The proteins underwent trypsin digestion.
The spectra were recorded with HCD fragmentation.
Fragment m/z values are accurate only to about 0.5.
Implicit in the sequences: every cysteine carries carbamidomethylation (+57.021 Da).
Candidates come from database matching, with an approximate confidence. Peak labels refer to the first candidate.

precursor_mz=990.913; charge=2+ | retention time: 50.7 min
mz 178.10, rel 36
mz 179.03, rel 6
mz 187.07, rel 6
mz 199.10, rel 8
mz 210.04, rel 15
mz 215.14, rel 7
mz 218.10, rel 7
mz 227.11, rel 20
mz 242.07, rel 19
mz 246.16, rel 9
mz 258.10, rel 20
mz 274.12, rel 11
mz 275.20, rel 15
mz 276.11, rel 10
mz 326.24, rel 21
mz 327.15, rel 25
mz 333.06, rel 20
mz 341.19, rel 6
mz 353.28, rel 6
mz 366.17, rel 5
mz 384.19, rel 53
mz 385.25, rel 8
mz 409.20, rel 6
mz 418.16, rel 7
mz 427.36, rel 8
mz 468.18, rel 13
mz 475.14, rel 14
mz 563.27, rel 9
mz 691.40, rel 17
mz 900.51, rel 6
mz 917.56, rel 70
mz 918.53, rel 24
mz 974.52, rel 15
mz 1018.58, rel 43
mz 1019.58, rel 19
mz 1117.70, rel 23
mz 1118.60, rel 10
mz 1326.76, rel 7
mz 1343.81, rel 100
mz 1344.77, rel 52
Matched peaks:
563.27 → y_4
691.40 → y_5
917.56 → y_7
1018.58 → y_8
1117.70 → y_9
1343.81 → y_11
258.10 → b_2
418.16 → b_3
475.14 → b_4
900.51 → y_7-NH3
1326.76 → y_11-NH3
918.53 → y_7 13C
1019.58 → y_8 13C
1118.60 → y_9 13C
1344.77 → y_11 13C
Putative IDs:
* [Carbamyl]-VDCGYPEVTPEQCNNR [probable]
Elemental formula: C79H121N25O31S2
Observed mass: 1979.811 Da
Order taken from the database: V1-D2, P6-E7, P10-E11, C13-R16